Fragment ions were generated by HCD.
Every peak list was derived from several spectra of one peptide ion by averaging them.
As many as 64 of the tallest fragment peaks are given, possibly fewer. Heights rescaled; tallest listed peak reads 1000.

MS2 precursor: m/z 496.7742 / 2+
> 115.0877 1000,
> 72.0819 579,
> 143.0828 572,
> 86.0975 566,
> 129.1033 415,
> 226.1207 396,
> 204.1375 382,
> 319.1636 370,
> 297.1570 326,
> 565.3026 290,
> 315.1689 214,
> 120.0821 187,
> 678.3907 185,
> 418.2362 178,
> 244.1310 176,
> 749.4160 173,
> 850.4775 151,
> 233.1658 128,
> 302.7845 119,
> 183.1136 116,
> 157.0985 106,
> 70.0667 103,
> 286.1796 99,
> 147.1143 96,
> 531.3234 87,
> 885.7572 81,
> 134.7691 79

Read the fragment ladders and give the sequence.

Precursor m/z = 496.7742, charge = 2+, neutral mass = 991.534 Da.

From a start of water plus a proton (19.018), the y ions read from the C-terminal end:
y1 147.1143: +128.0965 = K
y2 204.1375: +57.0232 = G
y3 319.1636: +115.0261 = D
y4 418.2362: +99.0726 = V
y5 565.3026: +147.0664 = F
y6 678.3907: +113.0881 = L/I
y8 850.4775: +172.0868 = a mass that would fit A + T
End of the y ladder to MH+: 142.06 = a gap consistent with A + A

In the b series, reading runs from the N-terminus and begins at a proton (1.007):
b? 143.0828: +142.0755 = a gap consistent with A + A
b? 244.1310: +101.0482 = T
b? 315.1689: +71.0379 = A

Sequence with mass gaps: {142.0755}TALFVDGK. L = Leu or Ile.

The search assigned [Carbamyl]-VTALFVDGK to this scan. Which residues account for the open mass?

142.0755 = [Carbamyl]-V (calculated 142.074)
Peptide mass: 991.534 Da (calculated).

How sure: 0.99
Peaks accounted for: 147.11 (y1 +K), 204.14 (y2 +G), 319.16 (y3 +D), 418.24 (y4 +V), 565.30 (y5 +F), 678.39 (y6 +L), 850.48 (y8 +TA), 143.08 (b1 +[Carbamyl]-V), 244.13 (b2 +T), 315.17 (b3 +A), 129.10 (y1-18), 226.12 (b2-18), 297.16 (b3-18), 115.09 (a1), 286.18 (internal-TAL), 72.08 (immonium V), 86.10 (immonium L/I), 120.08 (immonium F)